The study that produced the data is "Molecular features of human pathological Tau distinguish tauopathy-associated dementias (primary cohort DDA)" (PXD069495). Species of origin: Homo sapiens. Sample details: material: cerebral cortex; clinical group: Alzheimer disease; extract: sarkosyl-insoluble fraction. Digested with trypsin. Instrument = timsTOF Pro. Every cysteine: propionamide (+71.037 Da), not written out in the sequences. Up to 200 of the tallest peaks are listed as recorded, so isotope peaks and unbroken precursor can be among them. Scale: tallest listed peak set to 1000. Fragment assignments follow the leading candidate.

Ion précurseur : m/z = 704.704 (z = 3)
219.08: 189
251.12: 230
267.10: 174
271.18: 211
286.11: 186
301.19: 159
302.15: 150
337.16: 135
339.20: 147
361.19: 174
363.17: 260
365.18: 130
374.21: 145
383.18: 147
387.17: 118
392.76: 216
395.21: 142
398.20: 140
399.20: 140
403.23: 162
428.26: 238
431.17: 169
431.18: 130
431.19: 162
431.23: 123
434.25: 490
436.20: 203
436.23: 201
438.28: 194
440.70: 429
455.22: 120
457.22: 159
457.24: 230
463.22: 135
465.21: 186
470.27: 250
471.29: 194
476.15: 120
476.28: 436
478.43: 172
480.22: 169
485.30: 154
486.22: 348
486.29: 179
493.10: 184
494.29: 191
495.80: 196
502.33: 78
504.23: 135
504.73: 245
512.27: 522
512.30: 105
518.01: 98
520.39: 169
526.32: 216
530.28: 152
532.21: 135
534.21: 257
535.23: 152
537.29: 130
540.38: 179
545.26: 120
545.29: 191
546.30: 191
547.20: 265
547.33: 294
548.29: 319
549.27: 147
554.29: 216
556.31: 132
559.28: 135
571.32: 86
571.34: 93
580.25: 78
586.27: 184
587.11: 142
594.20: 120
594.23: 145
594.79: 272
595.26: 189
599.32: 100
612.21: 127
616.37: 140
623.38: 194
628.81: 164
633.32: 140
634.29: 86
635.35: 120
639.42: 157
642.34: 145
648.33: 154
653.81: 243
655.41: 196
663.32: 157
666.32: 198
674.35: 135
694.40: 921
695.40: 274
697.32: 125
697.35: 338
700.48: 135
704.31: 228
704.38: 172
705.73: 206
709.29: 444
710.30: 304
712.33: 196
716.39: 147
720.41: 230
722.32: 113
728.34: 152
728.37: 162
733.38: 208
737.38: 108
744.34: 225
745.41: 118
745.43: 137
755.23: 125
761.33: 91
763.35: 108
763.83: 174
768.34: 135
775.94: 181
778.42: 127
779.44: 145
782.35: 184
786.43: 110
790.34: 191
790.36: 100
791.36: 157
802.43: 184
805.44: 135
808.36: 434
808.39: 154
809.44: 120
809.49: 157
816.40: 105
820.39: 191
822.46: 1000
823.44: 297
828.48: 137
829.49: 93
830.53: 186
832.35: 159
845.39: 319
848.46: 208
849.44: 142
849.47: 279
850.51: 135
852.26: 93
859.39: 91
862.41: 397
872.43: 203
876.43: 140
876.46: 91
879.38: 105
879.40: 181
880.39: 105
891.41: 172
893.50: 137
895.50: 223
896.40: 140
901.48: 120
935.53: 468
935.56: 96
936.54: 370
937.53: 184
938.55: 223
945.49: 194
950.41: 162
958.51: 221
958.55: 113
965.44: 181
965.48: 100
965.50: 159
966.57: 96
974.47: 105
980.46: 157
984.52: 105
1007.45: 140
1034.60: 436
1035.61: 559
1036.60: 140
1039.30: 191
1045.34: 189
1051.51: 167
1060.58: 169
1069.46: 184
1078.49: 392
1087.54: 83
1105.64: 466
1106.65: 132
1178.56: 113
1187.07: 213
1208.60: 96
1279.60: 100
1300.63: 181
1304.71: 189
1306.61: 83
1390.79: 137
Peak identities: 434.25 = y3 +CLK, 547.33 = y4 +L, 694.40 = y5 +F, 822.46 = y6 +Q, 935.53 = y7 +L, 1034.60 = y8 +V, 1105.64 = y9 +A, 775.94 = y13^2, 431.17 = b4, 709.29 = b6 +MF, 808.36 = b7 +V, 879.40 = b8 +A, 1007.45 = b9 +Q, 1078.49 = b10 +A, 805.44 = y6-NH3, 790.34 = b7-H2O, 548.29 = int. FLCL, 695.40 = y5 iso1, 710.30 = b6 iso1, 936.54 = y7 iso1, 1035.61 = y8 iso1, 1106.65 = y9 iso1
Suggested sequence: SEVDMFVAQAVLQFLCLK
Estimated probability: 0.99
Alternatives: none
Monoisotopic mass: 2111.0795 Da | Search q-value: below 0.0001 | Protein match: Golgi to ER traffic protein 4 homolog (GET4, Q7L5D6) | Protein positions: 190-207 | Organism: Homo sapiens | Measured neutral mass: 2111.090 Da | Order not fixed by the main ion series: S1-D4, C16-K18